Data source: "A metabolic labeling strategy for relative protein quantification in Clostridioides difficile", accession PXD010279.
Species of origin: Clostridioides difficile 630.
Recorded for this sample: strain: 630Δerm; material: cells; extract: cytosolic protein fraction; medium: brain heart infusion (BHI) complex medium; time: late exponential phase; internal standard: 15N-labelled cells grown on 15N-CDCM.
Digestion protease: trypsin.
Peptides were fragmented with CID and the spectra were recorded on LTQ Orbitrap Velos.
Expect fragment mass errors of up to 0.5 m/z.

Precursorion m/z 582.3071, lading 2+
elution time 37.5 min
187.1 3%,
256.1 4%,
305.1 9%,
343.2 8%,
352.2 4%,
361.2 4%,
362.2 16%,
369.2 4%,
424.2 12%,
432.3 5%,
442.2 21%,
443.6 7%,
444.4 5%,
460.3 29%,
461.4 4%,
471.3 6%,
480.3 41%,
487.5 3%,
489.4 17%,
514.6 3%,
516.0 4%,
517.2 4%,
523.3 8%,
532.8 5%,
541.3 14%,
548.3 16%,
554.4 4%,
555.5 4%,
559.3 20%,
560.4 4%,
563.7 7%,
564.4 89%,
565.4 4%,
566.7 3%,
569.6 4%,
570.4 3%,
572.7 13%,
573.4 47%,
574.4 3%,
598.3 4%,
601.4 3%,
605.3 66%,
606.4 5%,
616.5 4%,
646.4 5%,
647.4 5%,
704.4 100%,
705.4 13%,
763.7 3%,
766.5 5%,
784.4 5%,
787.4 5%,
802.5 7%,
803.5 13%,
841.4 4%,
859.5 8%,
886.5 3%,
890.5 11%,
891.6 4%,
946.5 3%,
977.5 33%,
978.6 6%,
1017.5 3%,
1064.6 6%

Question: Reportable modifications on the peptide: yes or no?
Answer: None to report.

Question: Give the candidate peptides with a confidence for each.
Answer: VSSSVVGWGSAK (confidence 0.99)

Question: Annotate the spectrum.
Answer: 187.1 (b2); 256.1 (b3-H2O); 305.1 (y3); 343.2 (b4-H2O); 361.2 (b4); 362.2 (y4); 432.3 (a5); 442.2 (b5-H2O); 460.3 (b5); 461.4 (b5 M+1); 480.3 (y10-H2O++); 489.4 (y10++); 532.8 (y11++); 541.3 (b6-H2O); 548.3 (y5); 559.3 (b6); 560.4 (b6 M+1); 573.4 (prec-H2O++); 598.3 (b7-H2O); 605.3 (y6); 606.4 (y6 M+1); 616.5 (b7); 704.4 (y7); 705.4 (y7 M+1); 784.4 (b8-H2O); 802.5 (b8); 803.5 (y8); 841.4 (b9-H2O); 859.5 (b9); 890.5 (y9); 891.6 (y9 M+1); 946.5 (b10); 977.5 (y10); 978.6 (y10 M+1); 1017.5 (b11); 1064.6 (y11)

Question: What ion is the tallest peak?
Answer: The peak at m/z 704.4 is assigned to y7, which represents the last 7 residues (VGWGSAK), charge 1+.

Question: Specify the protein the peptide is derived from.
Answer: SH3-domain protein (CD630_11350, Q18AZ7), residues 78 to 89.

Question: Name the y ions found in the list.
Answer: y3, y4, y5, y6, y7, y8, y9, y10 and y11.